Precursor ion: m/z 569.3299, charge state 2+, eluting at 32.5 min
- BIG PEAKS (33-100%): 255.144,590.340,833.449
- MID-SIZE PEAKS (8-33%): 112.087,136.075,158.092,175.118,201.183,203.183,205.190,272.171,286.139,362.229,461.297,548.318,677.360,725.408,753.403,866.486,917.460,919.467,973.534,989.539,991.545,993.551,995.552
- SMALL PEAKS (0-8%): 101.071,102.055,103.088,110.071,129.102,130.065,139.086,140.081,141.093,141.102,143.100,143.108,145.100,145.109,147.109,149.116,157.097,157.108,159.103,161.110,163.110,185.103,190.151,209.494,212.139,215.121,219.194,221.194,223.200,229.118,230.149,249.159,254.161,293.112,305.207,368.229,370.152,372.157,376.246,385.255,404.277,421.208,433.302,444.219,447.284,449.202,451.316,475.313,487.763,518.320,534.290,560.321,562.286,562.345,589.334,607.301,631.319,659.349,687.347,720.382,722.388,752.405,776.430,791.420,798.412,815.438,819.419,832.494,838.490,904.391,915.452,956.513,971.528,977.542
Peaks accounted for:
175.118 → y1
272.171 → y2
385.255 → y3
548.318 → y4
677.360 → y5
776.430 → y6
362.229 → b1
461.297 → b2
590.340 → b3
753.403 → b4
866.486 → b5
157.108 → y1-H2O
158.092 → y1-NH3
254.161 → y2-H2O
255.144 → y2-NH3
368.229 → y3-NH3
659.349 → y5-H2O
433.302 → a2
562.345 → a3
725.408 → a4
838.490 → a5
560.321 → prec-H2O++
102.055 → immonium E
112.087 → immonium R-NH3
136.075 → immonium Y
Peptide candidates: {"[iTRAQ8plex]-GVEYLPR": 0.99}
Mods: an iTRAQ 8-plex tag on the N-terminus
Precursor mass error: -3.9 ppm
Intensity explained: 43%
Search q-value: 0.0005

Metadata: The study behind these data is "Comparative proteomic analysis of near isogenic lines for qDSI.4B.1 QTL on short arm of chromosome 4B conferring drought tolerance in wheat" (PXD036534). Species of origin: Triticum aestivum. The sample: strain: near-isogenic line pair qDSI.4B.1-8; material: flag leaf; time: 7 days after anthesis; fraction: 8. The peptides come from proteins digested with trypsin. Data acquired on Q Exactive HF.